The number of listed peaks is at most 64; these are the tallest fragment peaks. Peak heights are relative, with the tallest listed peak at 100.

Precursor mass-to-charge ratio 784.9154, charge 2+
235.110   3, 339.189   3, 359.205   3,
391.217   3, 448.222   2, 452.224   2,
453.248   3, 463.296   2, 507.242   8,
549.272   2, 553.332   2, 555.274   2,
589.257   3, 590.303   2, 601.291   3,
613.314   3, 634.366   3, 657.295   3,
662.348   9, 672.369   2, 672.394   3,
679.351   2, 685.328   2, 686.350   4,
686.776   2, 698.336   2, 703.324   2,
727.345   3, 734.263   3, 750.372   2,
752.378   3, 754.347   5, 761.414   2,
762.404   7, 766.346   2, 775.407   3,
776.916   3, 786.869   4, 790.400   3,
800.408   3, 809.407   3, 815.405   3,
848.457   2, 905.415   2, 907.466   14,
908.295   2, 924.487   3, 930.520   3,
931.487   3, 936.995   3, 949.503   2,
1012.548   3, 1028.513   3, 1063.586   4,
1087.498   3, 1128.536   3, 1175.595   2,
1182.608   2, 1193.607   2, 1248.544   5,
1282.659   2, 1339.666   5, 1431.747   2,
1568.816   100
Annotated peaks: y5 at 507.24, y9 at 907.47, y13 at 1339.67, b5 at 549.27, b6 +I at 662.35, b7 +V at 761.41, b8 +S at 848.46, b9 +T at 949.50, y8-H2O at 790.40, y12-NH3 at 1175.60, b3-H2O at 359.21, b9-H2O at 931.49, prec at 1568.82
Sequences that fit:
#1 TKFDGIVSTITSN[Deamidated]GK [0.65]
Precursor neutral mass: 1567.816 Da

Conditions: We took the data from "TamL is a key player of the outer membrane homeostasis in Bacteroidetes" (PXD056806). organism=Flavobacterium johnsoniae. Sample conditions: medium: CYE medium. Cleaved with trypsin. Measured on timsTOF Pro.